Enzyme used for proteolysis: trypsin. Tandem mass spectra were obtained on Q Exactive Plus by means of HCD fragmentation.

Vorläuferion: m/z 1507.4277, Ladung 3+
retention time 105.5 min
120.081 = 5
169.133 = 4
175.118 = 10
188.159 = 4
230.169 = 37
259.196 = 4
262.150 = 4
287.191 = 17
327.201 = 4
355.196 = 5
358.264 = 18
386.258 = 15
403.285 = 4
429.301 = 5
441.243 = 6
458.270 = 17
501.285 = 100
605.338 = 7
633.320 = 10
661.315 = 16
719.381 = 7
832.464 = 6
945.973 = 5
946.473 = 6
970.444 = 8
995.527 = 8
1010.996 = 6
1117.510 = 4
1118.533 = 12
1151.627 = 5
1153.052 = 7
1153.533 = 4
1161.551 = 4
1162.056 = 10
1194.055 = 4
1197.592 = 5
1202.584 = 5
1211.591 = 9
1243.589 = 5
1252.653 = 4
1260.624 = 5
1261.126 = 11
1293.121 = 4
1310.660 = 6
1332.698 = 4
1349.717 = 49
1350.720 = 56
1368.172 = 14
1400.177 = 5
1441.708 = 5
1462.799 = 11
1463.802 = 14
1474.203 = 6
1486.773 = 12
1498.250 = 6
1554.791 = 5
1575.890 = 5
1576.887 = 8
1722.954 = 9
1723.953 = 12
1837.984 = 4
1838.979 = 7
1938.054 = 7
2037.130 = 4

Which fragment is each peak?
501.285,b3
1350.720,y12 13C
1349.717,y12
230.169,tag ion
358.264,a2
458.270,y4
287.191,b1
661.315,b4
386.258,b2
1463.802,y13 13C
1723.953,y15 13C
1462.799,y13
175.118,y1
633.320,a4
1722.954,y15
995.527,y8
1576.887,y14 13C
970.444,b7-CH4SO
605.338,y5
719.381,y6
1838.979,y16 13C
441.243,y4-NH3
832.464,y7
120.081,imm(F)
355.196,PTGV internal
1575.890,y14
1117.510,b8-CH4SO
1332.698,y12-NH3
259.196,a1
1252.653,y11
1837.984,y16
262.150,y2

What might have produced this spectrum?
[TMT6plex]-GVDC[Carbamidomethyl]PM[Oxidation]EFWTK[TMT6plex]EESQSVVVDFLLPTGVYLNFPVSR, very likely / [TMT6plex]-GVDC[Carbamidomethyl]PMEFW[Oxidation]TK[TMT6plex]EESQSVVVDFLLPTGVYLNFPVSR, long shot

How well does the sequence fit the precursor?
The computed m/z is 1507.4356; the error is therefore -5.2 ppm.

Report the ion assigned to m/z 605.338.
mz=605.338; ion=y5; description=the last 5 residues (FPVSR), charge 1+

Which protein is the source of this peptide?
Phosphatidylinositol 4,5-bisphosphate 3-kinase catalytic subunit delta isoform (Pik3cd, O35904), residues 4 to 38; number of other genes with the same peptide: 1.

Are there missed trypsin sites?
1, located after K11.